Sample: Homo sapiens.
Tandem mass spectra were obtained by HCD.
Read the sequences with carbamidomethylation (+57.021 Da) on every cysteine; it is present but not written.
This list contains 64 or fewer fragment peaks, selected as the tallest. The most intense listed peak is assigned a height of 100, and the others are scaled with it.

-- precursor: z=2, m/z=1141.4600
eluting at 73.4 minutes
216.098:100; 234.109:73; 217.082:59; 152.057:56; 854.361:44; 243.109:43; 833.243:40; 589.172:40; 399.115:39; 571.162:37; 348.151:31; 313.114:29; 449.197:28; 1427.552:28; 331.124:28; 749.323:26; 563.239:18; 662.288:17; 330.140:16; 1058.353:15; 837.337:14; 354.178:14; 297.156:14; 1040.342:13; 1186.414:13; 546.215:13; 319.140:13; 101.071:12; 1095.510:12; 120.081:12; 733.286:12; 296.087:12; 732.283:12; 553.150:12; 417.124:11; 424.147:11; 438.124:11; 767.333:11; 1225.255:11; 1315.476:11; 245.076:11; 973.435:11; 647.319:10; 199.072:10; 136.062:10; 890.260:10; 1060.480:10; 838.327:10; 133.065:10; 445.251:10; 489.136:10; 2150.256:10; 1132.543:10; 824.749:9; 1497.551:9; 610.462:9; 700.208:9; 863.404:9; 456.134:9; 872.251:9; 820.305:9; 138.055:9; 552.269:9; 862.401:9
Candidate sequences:
- EDGDGDEDGPAQQLSGFNTNQS picked at isotope +1 (90%)
Mods: none
Monoisotopic mass: 2279.9051 Da
Explained intensity: 70%
Species: Homo sapiens
Measured neutral mass: 2280.905 Da (M+1 peak)
Order not shown by the fragments: E1-D2, G3-D4, G5-D6, E7-D8, P10-A11, Q13-L14, G16-F17, Q21-S22
Matched peaks: immonium Q (101.071), immonium F (120.081), y2-H2O (216.098), a2 (217.082), y2 (234.109), internal NQ (243.109), b2 (245.076), internal PAQ (297.156), internal GFN (319.140), y3-H2O (330.140), y3-NH3 (331.124), y3 (348.151), internal GPAQ (354.178), b4-H2O (399.115), b4 (417.124), y4 (449.197), b5-H2O (456.134), y5-NH3 (546.215), y5 (563.239), b6-H2O (571.162), b6 (589.172), b7-H2O (700.208), y7-H2O (749.323), y7 (767.333), b8 (833.243), y8-NH3 (837.337), y8 (854.361), b9-H2O (872.251), b9 (890.260), b11-H2O (1040.342), b11 (1058.353), y10 (1095.510), b12 (1186.414), b14 (1427.552), b15-NH3 (1497.551)